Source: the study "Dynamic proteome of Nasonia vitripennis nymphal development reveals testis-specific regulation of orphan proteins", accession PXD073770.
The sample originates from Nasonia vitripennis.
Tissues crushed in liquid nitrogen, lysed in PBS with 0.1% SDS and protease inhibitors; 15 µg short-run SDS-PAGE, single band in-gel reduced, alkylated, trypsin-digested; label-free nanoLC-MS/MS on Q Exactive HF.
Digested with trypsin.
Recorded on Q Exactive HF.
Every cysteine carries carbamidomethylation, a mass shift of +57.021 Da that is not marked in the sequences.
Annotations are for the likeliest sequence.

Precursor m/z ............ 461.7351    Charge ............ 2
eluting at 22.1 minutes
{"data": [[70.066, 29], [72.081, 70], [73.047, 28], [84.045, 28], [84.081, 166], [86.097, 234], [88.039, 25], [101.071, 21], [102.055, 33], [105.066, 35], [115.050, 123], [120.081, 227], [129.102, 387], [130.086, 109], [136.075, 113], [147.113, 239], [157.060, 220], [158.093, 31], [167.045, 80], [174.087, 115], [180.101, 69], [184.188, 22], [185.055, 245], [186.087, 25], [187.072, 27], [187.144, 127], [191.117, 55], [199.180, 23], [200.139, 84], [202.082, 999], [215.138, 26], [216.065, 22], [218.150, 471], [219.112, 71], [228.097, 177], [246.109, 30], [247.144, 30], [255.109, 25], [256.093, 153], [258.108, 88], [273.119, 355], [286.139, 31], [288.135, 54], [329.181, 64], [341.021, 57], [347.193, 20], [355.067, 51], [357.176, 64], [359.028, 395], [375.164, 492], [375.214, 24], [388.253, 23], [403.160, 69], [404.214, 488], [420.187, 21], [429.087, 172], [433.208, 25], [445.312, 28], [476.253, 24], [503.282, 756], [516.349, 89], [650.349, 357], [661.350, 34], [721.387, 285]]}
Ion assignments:
- y1, 147.113
- y2, 218.150
- y3, 347.193
- y4, 404.214
- y5, 503.282
- y6, 650.349
- y7, 721.387
- b2, 202.082
- b3, 273.119
- b4, 420.187
- y1-H2O, 129.102
- y1-NH3, 130.086
- y2-H2O, 200.139
- y3-H2O, 329.181
- b2-NH3, 185.055
- b3-H2O, 255.109
- b3-NH3, 256.093
- b4-NH3, 403.160
- a2, 174.087
- int. NA-CO, 158.093
- int. NA, 186.087
- int. GE, 187.072
- int. AF-CO, 191.117
- int. AF, 219.112
- int. FV, 247.144
- int. GEA, 258.108
- int. VGE, 286.139
- int. VGEA, 357.176
- int. FVGE, 433.208
- Imm-V, 72.081
- Imm-E-H2O, 84.045
- Imm-K-NH3, 84.081
- Imm-E, 102.055
- Imm-F, 120.081
Putative peptide: SNAFVGEAK (99%)
PTMs: none | Formula: C40H63N11O14 | Error: +0.1 ppm | From protein: Malate dehydrogenase (A0A7M7Q803) | Residues: 180-188 | Precursor neutral mass: 921.456 Da